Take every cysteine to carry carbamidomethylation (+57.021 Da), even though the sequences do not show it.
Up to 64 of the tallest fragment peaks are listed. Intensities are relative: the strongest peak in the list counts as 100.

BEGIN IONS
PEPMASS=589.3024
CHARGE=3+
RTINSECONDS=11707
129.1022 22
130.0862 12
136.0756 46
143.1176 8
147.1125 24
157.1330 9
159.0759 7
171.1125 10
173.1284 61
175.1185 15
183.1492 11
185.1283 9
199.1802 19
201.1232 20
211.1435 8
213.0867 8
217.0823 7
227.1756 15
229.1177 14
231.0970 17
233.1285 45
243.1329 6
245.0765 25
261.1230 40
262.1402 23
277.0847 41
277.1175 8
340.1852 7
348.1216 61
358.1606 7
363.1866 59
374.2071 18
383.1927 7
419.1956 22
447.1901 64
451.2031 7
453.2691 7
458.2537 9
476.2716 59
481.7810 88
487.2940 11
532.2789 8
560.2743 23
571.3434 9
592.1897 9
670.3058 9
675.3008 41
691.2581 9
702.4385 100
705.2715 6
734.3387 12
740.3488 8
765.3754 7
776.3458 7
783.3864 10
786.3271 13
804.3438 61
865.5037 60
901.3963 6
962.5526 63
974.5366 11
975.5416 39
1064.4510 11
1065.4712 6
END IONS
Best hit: M(ox)EAVLDEPYILLTDK, probability 99%
Mods: oxidation on M1
Explained intensity: 80%
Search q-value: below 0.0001
Measured neutral mass: 1764.885 Da
Marked peaks: y1-H2O = 129.1022, y1-NH3 = 130.0862, imm(Y) = 136.0756, int AV-CO = 143.1176, y1 = 147.1125, int AV = 171.1125, int IL-CO = 199.1802, int LD-CO = 201.1232, b2-CH4SO = 213.0867, int TD = 217.0823, int IL = 227.1756, int LD = 229.1177, int PY-CO = 233.1285, int DE = 245.0765, int PY = 261.1230, y2 = 262.1402, b2 = 277.0847, b3 = 348.1216, int LDE = 358.1606, y3 = 363.1866, int PYI = 374.2071, b4-CH4SO = 383.1927, a4 = 419.1956, b4 = 447.1901, y4 = 476.2716, y8++ = 481.7810, int PYIL = 487.2940, a5 = 532.2789, b5 = 560.2743, y5-H2O = 571.3434, b6 = 675.3008, y6 = 702.4385, b7-CH4SO = 740.3488, a7 = 776.3458, b7-H2O = 786.3271, b7 = 804.3438, y7 = 865.5037, b8 = 901.3963, y8 = 962.5526, b9 = 1064.4510

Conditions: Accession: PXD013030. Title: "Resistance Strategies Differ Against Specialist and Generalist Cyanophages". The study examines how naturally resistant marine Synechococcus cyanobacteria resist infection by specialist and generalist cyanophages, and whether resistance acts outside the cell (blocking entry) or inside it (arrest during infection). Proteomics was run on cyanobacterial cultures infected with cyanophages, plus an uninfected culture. Conditions of this sample: organism: Synechococcus; treatment: cyanophage infection. The peptides come from proteins digested with trypsin. How were the spectra acquired? On Q Exactive, using HCD.